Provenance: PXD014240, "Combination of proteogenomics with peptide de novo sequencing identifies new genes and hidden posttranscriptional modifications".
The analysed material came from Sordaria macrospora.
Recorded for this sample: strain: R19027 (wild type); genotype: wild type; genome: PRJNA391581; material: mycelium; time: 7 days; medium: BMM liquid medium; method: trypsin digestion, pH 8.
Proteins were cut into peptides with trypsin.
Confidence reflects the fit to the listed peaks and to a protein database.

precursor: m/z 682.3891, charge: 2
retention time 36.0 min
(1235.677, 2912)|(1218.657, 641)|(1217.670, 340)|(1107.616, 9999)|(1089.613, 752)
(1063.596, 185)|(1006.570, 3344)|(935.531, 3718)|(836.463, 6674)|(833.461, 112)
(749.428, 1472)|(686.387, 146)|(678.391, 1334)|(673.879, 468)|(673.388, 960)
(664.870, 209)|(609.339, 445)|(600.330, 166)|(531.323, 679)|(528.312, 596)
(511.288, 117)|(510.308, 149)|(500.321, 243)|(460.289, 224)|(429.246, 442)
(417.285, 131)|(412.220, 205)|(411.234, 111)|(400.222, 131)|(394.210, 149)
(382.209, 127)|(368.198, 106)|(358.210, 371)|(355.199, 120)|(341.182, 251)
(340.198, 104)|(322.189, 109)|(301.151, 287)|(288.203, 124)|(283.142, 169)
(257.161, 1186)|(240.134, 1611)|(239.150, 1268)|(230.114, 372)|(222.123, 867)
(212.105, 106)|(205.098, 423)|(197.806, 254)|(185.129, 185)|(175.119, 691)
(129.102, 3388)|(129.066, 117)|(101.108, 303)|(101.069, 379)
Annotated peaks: 175.119 is y1 +R, 288.203 is y2 +L, 460.289 is y4 +TA, 531.323 is y5 +A, 678.391 is y6 +F, 749.428 is y7 +A, 836.463 is y8 +S, 935.531 is y9 +V, 1006.570 is y10 +A, 1107.616 is y11 +T, 1235.677 is y12 +Q, 257.161 is b2 +KQ, 358.210 is b3 +T, 429.246 is b4 +A, 528.312 is b5 +V, 686.387 is b7 +SA, 833.461 is b8 +F, 1089.613 is y11-H2O, 1217.670 is y12-H2O, 1218.657 is y12-NH3, 609.339 is y12-H2O^2, 239.150 is b2-H2O, 240.134 is b2-NH3, 340.198 is b3-H2O, 341.182 is b3-NH3, 411.234 is b4-H2O, 412.220 is b4-NH3, 510.308 is b5-H2O, 511.288 is b5-NH3, 101.108 is a1, 500.321 is a5, 673.388 is precursor-H2O^2, 673.879 is precursor-NH3^2, 185.129 is internal AL, 212.105 is internal QT-H2O, 230.114 is internal QT, 283.142 is internal QTA-H2O, 301.151 is internal QTA, 400.222 is internal QTAV, 101.069 is Imm-Q
Top candidate: KQTAVSAFATALR, probability 99%
Monoisotopic mass: 1362.7619 Da
Precursor error: +1.2 ppm
Cleavages seen: 11 of 12
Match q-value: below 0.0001
Organism: Sordaria macrospora
Neutral mass: 1362.764 Da
Order not shown by the fragments: T10-A11